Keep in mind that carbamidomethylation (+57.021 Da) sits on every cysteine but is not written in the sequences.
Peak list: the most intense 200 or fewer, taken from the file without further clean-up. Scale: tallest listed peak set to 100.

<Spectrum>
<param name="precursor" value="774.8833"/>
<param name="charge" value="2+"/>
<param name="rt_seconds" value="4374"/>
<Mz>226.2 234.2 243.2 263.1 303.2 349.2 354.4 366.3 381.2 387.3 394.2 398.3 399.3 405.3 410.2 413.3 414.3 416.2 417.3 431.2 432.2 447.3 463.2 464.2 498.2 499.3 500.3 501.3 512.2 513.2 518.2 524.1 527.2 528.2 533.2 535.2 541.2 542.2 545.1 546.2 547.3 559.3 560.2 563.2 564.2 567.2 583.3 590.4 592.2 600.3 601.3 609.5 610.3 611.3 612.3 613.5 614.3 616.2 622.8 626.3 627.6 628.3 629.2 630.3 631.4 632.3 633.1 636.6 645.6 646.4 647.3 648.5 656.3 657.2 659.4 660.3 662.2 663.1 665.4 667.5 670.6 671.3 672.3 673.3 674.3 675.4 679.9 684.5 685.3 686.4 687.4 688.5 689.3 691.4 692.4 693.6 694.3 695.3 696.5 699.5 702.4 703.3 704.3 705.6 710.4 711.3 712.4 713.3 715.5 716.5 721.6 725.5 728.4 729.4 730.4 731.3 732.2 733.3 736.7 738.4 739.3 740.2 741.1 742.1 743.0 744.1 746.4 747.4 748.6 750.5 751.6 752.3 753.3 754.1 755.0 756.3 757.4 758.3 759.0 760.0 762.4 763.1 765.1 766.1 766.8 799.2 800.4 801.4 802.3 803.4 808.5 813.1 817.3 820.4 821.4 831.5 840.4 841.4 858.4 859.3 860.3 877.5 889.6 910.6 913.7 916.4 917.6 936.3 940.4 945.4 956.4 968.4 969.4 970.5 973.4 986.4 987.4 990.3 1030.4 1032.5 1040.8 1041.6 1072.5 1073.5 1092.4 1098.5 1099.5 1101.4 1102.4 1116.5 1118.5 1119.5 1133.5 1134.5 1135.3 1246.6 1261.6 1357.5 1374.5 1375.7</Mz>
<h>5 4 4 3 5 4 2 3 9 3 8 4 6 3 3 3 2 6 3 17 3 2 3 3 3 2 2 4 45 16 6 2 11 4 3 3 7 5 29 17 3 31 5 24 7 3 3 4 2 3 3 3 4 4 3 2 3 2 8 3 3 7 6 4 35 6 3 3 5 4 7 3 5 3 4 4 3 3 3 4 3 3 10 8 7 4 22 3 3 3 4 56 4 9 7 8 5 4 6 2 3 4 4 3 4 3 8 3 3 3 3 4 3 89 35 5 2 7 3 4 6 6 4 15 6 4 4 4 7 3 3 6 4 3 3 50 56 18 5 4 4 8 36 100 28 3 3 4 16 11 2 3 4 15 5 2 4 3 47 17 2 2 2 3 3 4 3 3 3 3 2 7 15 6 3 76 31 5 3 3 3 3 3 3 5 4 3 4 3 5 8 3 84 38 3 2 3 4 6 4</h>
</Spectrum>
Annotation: 303.2: y2 +QR | 431.2: y3 +Q | 559.3: y4 +Q | 672.3: y5 +L | 729.4: y6 +G | 858.4: y7 +E | 986.4: y8 +Q | 1133.5: y9 +F | 1261.6: y10 +K | 631.4: y10²⁺ | 688.5: y11²⁺ +N | 416.2: b3 +[Acetyl]-MNK | 563.2: b4 +F | 691.4: b5 +Q | 820.4: b6 +E | 1118.5: b9 +GLQ | 1246.6: b10 +Q | 1374.5: b11 +Q | 840.4: y7-H2O | 969.4: y8-NH3 | 545.1: b4-H2O | 802.3: b6-H2O | 973.4: b8-NH3 | 1101.4: b9-NH3 | 535.2: a4 | 766.1: parent-H2O²⁺ | 766.8: parent-NH3²⁺ | 432.2: y3 iso1 | 560.2: y4 iso1 | 564.2: b4 iso1 | 730.4: y6 iso1 | 821.4: b6 iso1 | 970.5: y8-NH3 iso1 | 987.4: y8 iso1 | 1102.4: b9-NH3 iso1 | 1119.5: b9 iso1 | 1134.5: y9 iso1
Potential peptides:
  [Acetyl]-MNKFQEGLQQQR: firm, 99%
Monoisotopic mass: 1547.7515 Da
Precursor error: +0.4 ppm
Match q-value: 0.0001
Species: Magallana gigas
Neutral mass: 1547.752 Da

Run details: The origin of the sample is Magallana gigas. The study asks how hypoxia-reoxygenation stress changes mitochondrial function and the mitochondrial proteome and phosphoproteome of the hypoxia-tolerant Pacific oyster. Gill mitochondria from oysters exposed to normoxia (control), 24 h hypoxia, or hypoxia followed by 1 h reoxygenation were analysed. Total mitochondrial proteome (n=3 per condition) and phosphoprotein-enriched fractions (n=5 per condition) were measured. Conditions of this sample: material: gill mitochondria; extract: phosphoprotein-enriched mitochondrial proteins. Cleavage enzyme: trypsin. Acquired with CID fragmentation. Fragment masses are of low resolution, good to about 0.5 m/z.